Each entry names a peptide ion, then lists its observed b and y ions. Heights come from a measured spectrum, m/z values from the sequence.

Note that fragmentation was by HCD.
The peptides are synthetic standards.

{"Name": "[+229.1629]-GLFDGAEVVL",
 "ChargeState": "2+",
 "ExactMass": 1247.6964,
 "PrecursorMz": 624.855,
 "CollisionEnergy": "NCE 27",
 "peakList": [[132.102,2.0,"y1"],[231.170,25.0,"y2"],[330.239,1.0,"y3"],[400.276,2.0,"b2"],[547.344,2.0,"b3"],[662.371,3.0,"b4"],[719.393,10.0,"b5"],[790.430,18.0,"b6"],[919.472,100.0,"b7"],[1018.541,60.0,"b8"],[1117.609,2.0,"b9"]]}

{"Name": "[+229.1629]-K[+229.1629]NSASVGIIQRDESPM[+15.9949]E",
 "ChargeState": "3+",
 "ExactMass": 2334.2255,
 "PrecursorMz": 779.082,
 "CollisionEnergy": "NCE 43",
 "peakList": [[148.060,9.0,"y1"],[294.218,11.0,"b1^2"],[295.096,11.0,"y2"],[351.239,14.0,"b2^2"],[392.149,12.0,"y3"],[394.755,43.0,"b3^2"],[430.274,41.0,"b4^2"],[473.790,63.0,"b5^2"],[523.324,19.0,"b6^2"],[551.835,100.0,"b7^2"],[587.428,10.0,"b1"],[608.377,43.0,"b8^2"],[664.919,15.0,"b9^2"],[701.471,3.0,"b2"],[728.948,8.0,"b10^2"],[859.540,7.0,"b4"],[864.512,9.0,"b12^2"],[929.033,9.0,"b13^2"],[946.572,14.0,"b5"],[972.549,6.0,"b14^2"],[1045.641,4.0,"b6"],[1102.662,12.0,"b7"],[1215.746,5.0,"b8"]]}

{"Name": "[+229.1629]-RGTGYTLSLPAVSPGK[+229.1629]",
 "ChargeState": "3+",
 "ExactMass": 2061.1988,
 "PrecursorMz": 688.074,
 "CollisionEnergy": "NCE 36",
 "peakList": [[265.679,25.0,"y3^2"],[309.195,5.0,"y4^2"],[376.276,21.0,"y1"],[382.716,1.0,"b5^2"],[386.271,3.0,"b1"],[433.240,10.0,"b6^2"],[433.297,21.0,"y2"],[442.774,5.0,"y7^2"],[489.782,18.0,"b7^2"],[499.316,1.0,"y8^2"],[530.350,100.0,"y3"],[533.298,58.0,"b8^2"],[589.840,27.0,"b9^2"],[599.374,2.0,"y10^2"],[617.382,74.0,"y4"],[638.367,14.0,"b10^2"],[673.885,21.0,"b11^2"],[716.450,20.0,"y5"],[723.419,4.0,"b12^2"],[764.425,3.0,"b5"],[766.935,3.0,"b13^2"],[787.488,12.0,"y6"],[865.473,8.0,"b6"],[884.540,43.0,"y7"],[978.557,5.0,"b7"],[997.624,1.0,"y8"],[1065.589,23.0,"b8"],[1084.656,1.0,"y9"],[1178.673,21.0,"b9"],[1346.763,4.0,"b11"],[1532.863,1.0,"b13"]]}

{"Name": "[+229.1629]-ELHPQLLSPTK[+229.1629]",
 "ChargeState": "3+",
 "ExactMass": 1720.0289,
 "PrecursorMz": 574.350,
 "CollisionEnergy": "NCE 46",
 "peakList": [[287.692,4.0,"y3^2"],[305.182,28.0,"b3^2"],[353.708,6.0,"b4^2"],[359.213,85.0,"b1"],[376.276,35.0,"y1"],[417.737,29.0,"b5^2"],[472.297,100.0,"b2"],[474.279,2.0,"b6^2"],[477.323,25.0,"y2"],[574.376,49.0,"y3"],[609.356,94.0,"b3"],[661.408,30.0,"y4"],[706.409,1.0,"b4"],[774.492,8.0,"y5"],[834.467,2.0,"b5"],[887.576,3.0,"y6"]]}